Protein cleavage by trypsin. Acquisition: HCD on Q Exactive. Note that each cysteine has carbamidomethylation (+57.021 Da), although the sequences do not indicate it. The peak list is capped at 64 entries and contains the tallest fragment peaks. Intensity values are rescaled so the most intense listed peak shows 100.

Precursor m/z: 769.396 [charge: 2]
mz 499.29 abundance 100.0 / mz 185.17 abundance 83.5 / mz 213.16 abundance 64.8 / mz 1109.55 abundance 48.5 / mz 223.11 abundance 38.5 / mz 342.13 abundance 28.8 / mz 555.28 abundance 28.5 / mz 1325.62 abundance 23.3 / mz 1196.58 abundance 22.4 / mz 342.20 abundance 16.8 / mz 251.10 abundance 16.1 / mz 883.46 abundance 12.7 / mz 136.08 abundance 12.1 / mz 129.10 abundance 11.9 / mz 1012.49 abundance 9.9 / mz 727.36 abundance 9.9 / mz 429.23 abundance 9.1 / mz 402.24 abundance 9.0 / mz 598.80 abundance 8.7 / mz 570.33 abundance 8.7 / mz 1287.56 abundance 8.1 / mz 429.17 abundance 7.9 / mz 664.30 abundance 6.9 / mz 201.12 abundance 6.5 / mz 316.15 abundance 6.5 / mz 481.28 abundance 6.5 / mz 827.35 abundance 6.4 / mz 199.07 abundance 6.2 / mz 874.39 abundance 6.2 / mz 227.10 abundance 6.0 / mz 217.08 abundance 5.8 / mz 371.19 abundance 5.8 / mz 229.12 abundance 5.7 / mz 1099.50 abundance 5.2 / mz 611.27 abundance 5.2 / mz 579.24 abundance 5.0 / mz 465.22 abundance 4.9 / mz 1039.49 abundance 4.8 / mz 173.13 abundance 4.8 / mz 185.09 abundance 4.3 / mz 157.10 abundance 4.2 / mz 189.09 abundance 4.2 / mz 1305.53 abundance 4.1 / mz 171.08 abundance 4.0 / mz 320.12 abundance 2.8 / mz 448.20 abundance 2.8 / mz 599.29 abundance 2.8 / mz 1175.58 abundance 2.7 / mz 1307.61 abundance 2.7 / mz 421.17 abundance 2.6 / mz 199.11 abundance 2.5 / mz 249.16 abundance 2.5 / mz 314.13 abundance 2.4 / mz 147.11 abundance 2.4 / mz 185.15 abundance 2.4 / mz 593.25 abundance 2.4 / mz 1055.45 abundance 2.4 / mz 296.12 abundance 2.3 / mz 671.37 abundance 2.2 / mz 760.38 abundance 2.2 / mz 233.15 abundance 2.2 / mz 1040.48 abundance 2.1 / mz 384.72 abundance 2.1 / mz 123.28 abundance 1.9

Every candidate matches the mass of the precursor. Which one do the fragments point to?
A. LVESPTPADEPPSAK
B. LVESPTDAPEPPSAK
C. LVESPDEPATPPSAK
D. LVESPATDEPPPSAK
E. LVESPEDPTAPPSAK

Candidate E.

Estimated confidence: confident
Annotated peaks:
- 147.11: y_1
- 402.24: y_4
- 499.29: y_5
- 570.33: y_6
- 671.37: y_7
- 384.72: y_8++
- 883.46: y_9
- 1012.49: y_10
- 1109.55: y_11
- 555.28: y_11++
- 1196.58: y_12
- 598.80: y_12++
- 1325.62: y_13
- 213.16: b_2
- 342.20: b_3
- 429.23: b_4
- 1039.49: b_10
- 129.10: y_1-H2O
- 201.12: y_2-NH3
- 481.28: y_5-H2O
- 1307.61: y_13-H2O
- 185.17: a_2
- 760.38: prec-H2O++
- 157.10: int SP-CO
- 185.09: int SP
- 189.09: int ES-CO
- 199.07: int ES-H2O
- 199.11: int PT
- 217.08: int ES
- 227.10: int PE
- 229.12: int VE
- 296.12: int ESP-H2O
- 314.13: int ESP
- 316.15: int VES
- 342.13: int PED
- 611.27: int PEDPTA